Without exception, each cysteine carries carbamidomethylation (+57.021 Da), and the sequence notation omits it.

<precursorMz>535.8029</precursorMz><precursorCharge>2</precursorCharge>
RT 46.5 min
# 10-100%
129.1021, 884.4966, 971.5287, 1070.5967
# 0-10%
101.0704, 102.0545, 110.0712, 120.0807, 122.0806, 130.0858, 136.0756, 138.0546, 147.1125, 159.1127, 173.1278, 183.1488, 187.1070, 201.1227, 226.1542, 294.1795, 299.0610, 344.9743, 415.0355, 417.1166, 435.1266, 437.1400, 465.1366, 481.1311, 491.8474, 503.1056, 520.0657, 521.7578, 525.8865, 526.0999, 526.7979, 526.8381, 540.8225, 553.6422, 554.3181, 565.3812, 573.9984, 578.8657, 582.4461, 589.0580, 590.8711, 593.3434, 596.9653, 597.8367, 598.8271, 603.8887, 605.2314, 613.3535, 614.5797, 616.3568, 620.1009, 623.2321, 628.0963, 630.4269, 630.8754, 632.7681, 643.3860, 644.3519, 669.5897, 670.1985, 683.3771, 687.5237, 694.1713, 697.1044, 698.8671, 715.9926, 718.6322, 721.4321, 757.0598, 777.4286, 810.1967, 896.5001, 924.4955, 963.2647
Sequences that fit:
* VSYGRLTFK - very high, 98%
Formula: C50H79N13O13; Calculated monoisotopic mass: 1069.5920 Da; Precursor mass error: -0.7 ppm; Intensity explained: 69%; Cleavages seen: 5 of 8; Residues whose order the peaks leave open: G4-T7
Ion assignments: Imm-F at 120.0807, y1-H2O at 129.1021, y1-NH3 at 130.0858, Imm-Y at 136.0756, y1 at 147.1125, a2 at 159.1127, b2 at 187.1070, y2 at 294.1795, precursor-H2O++ at 526.7979, y6 at 721.4321, b7 at 777.4286, y7 at 884.4966, a8 at 896.5001, b8 at 924.4955, y8 at 971.5287, precursor at 1070.5967

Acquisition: The sample was taken from Homo sapiens. These are peptides measured without any protease digest. The experiment used Orbitrap Fusion Lumos as its mass spectrometer.